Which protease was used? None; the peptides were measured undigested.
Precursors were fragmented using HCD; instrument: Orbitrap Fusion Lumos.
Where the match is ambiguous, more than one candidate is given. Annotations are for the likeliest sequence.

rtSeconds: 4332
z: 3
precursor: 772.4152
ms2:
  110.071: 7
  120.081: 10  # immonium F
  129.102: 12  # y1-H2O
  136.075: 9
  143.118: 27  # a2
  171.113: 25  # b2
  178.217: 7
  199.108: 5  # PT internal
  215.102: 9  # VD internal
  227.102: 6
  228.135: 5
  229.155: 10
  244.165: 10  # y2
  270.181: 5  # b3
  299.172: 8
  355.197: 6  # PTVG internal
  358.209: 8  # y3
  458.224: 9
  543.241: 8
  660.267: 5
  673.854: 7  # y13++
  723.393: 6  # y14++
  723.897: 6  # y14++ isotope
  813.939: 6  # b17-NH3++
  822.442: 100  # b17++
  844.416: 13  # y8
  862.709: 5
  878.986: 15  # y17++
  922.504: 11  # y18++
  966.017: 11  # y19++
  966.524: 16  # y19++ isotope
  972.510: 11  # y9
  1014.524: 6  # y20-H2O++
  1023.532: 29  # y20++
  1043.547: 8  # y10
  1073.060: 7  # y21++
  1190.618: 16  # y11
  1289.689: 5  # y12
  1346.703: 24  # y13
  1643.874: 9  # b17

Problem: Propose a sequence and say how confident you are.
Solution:
  GLVDSSLPTVGVFAKATAQDNPK | secure

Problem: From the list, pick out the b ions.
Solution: b2, b3 and b17.

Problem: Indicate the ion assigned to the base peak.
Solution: m/z 822.442: b17++, the first 17 residues (GLVDSSLPTVGVFAKAT), charge 2+.

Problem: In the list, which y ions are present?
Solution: y2, y3, y8, y9, y10, y11, y12, y13, y14, y17, y18, y19, y20 and y21.

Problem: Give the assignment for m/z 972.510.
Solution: The peak at m/z 972.510 belongs to y9, i.e. the last 9 residues (KATAQDNPK), charge 1+.